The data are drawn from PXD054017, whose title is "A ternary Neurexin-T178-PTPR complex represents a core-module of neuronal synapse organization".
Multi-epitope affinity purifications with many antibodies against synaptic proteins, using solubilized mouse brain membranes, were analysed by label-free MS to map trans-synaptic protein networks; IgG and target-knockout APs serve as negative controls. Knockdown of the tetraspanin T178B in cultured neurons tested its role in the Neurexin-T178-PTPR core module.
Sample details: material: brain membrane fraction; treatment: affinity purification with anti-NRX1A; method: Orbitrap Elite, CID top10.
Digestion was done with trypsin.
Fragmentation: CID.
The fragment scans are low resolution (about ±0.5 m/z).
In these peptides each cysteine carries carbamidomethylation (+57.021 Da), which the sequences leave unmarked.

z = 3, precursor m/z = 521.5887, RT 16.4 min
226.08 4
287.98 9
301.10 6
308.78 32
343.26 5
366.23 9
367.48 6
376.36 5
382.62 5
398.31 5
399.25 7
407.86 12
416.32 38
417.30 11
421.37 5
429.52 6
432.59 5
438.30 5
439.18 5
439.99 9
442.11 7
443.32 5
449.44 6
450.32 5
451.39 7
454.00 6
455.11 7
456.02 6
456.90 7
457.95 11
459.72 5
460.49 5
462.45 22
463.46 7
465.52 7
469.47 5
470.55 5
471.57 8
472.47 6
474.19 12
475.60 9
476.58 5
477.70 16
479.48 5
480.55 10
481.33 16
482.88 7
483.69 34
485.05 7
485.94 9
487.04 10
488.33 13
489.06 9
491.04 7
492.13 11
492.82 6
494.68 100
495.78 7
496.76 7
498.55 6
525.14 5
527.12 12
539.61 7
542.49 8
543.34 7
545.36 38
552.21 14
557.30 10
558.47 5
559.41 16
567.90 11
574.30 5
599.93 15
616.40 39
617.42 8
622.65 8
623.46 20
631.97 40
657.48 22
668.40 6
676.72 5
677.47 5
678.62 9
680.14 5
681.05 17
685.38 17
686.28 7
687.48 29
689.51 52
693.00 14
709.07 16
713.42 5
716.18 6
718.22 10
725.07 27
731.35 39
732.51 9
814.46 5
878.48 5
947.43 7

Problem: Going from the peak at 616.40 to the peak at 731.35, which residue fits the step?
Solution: Here the gap is 114.95, a match for aspartate (D) with its residue mass of 115.03.

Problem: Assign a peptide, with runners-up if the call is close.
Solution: GGADKQQM(+15.99)DAELRK (very high)

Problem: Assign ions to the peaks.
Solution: 301.10 = b(4)+ | 308.78 = y(5)++ | 366.23 = y(6)++ | 398.31 = y(3)-H2O+ | 399.25 = y(3)-NH3+ | 407.86 = b(8)-H2O++ | 416.32 = y(3)+ | 417.30 = y(3)+ isotope | 439.99 = y(7)++ | 474.19 = b(9)++ | 483.69 = y(12)+++ | 545.36 = y(4)+ | 557.30 = b(6)+ | 558.47 = b(6)+ isotope | 567.90 = y(9)++ | 574.30 = b(11)++ | 616.40 = y(5)+ | 617.42 = y(5)+ isotope | 631.97 = y(10)++ | 685.38 = b(7)+ | 686.28 = b(7)+ isotope | 689.51 = y(11)++ | 709.07 = b(13)++ | 713.42 = y(6)-H2O+ | 725.07 = y(12)++ | 731.35 = y(6)+ | 732.51 = y(6)+ isotope | 878.48 = y(7)+ | 947.43 = b(9)+

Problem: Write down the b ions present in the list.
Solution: b4, b6, b7, b9, b11 and b13.